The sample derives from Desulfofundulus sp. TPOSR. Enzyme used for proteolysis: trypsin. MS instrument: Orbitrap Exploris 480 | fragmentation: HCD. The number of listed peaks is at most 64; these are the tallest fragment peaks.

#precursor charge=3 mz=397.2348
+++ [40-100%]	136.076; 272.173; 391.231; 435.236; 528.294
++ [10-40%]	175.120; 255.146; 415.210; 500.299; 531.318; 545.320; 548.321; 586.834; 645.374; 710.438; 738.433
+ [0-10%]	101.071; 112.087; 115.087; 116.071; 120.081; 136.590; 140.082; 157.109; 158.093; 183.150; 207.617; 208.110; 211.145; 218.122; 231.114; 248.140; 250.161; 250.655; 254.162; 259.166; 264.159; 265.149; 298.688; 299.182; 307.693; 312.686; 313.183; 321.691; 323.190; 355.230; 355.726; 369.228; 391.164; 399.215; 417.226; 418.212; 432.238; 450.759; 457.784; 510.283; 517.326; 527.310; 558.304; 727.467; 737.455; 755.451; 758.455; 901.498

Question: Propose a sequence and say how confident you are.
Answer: QFRLPIYPR (0.99)

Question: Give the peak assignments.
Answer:
175.120 → y1 +R
272.173 → y2 +P
136.590 → y2²⁺
435.236 → y3 +Y
218.122 → y3²⁺
548.321 → y4 +I
645.374 → y5 +P
323.190 → y5²⁺
758.455 → y6 +L
457.784 → y7²⁺ +R
531.318 → y8²⁺ +F
432.238 → b3 +QFR
545.320 → b4 +L
321.691 → b5²⁺ +P
157.109 → y1-H2O
158.093 → y1-NH3
254.162 → y2-H2O
255.146 → y2-NH3
417.226 → y3-H2O
418.212 → y3-NH3
415.210 → b3-NH3
207.617 → b3-H2O²⁺
208.110 → b3-NH3²⁺
527.310 → b4-H2O
528.294 → b4-NH3
264.159 → b4-H2O²⁺
312.686 → b5-H2O²⁺
737.455 → b6-H2O
738.433 → b6-NH3
369.228 → b6-H2O²⁺
901.498 → b7-NH3
450.759 → b7-H2O²⁺
101.071 → a1
248.140 → a2
517.326 → a4
391.231 → prec-H2O³⁺
183.150 → int(LP-CO)
211.145 → int(LP)
112.087 → Imm-R-NH3
120.081 → Imm-F
136.076 → Imm-Y

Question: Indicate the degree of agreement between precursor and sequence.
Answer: The m/z calculates to 397.2329, so the error is +4.9 ppm.

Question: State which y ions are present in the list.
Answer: y1, y2, y3, y4, y5, y6, y7 and y8.

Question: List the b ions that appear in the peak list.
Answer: b3, b4 and b5.